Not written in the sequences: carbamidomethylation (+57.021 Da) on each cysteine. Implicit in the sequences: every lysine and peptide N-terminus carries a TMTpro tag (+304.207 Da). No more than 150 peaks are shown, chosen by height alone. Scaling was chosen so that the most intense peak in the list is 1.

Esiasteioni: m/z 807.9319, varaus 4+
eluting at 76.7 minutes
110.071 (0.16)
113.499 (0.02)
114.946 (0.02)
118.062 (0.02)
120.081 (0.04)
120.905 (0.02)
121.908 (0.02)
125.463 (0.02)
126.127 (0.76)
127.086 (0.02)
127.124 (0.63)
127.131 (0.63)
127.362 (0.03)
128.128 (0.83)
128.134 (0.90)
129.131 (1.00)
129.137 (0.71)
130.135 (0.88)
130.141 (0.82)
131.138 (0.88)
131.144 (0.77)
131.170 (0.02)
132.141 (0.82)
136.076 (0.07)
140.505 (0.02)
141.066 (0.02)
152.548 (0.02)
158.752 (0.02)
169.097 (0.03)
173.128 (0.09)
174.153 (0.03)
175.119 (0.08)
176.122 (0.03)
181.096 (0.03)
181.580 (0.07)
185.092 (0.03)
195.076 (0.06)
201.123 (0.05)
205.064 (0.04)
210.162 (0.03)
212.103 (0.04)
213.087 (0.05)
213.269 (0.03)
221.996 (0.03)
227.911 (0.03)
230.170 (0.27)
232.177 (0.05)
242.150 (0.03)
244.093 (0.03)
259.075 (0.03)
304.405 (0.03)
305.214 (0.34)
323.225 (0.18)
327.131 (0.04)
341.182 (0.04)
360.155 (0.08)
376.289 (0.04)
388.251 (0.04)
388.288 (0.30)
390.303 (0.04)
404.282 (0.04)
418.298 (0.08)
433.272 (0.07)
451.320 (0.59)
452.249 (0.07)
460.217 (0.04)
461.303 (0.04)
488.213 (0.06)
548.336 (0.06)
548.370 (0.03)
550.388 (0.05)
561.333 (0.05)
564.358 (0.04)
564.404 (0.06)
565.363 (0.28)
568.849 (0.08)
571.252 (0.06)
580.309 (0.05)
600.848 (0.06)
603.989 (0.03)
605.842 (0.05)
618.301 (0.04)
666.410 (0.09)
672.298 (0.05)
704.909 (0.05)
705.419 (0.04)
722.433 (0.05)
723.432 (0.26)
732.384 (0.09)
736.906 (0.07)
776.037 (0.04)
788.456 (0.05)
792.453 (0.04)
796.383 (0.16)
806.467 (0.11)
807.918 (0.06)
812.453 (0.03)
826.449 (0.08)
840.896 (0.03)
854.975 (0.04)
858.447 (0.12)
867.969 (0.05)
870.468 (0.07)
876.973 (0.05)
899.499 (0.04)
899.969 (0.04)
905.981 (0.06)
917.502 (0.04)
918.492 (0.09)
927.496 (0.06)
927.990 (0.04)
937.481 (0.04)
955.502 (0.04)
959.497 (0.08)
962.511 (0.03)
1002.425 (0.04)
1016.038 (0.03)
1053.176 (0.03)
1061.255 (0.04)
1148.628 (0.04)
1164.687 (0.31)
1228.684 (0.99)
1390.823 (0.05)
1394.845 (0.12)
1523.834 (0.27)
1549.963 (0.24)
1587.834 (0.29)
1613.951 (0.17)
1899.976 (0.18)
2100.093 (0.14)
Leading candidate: M(ox)QTDKPFDQTTISLQM(ox)GTNK
Confidence in the match: near certain, 99%
Formula: C120[13C]21H233N29[15N]6O45S2
Calculated monoisotopic mass: 3227.6988 Da
Precursor mass error: -0.1 ppm
Explained intensity: 75%
Backbone bonds with an ion: 14 of 19
Source protein: Calponin-3 (Cnn3, Q9DAW9)
Protein positions: 193-212
Species: Mus musculus
Matched peaks:
* 120.081 = imm. F
* 126.127 = reporter
* 127.124 = reporter
* 127.131 = reporter
* 128.128 = reporter
* 128.134 = reporter
* 129.131 = reporter
* 129.137 = reporter
* 130.135 = reporter
* 130.141 = reporter
* 131.138 = reporter
* 131.144 = reporter
* 132.141 = reporter
* 305.214 = tag ion
* 360.155 = internal-PFD
* 451.320 = y1
* 452.249 = b1
* 488.213 = internal-PFDQ
* 548.336 = y2-NH3
* 565.363 = y2
* 580.309 = b2
* 605.842 = b5-H2O^2
* 666.410 = y3
* 705.419 = y4-H2O
* 723.432 = y4
* 732.384 = b4-CH4SO
* 736.906 = b7^2
* 792.453 = internal-DKPF
* 796.383 = b4
* 806.467 = y5-CH4SO
* 858.447 = b9^2
* 870.468 = y5
* 899.969 = b10-H2O^2
* 959.497 = b11^2
* 1016.038 = b12^2
* 1164.687 = b5-CH4SO
* 1228.684 = b5
* 1523.834 = b8-CH4SO
* 1587.834 = b8
* 1899.976 = b11-H2O
* 2100.093 = b13-H2O

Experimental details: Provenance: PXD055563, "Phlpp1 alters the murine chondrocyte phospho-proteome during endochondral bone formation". Organism of origin: Mus musculus. Digest: trypsin. Recorded on Orbitrap Fusion Lumos.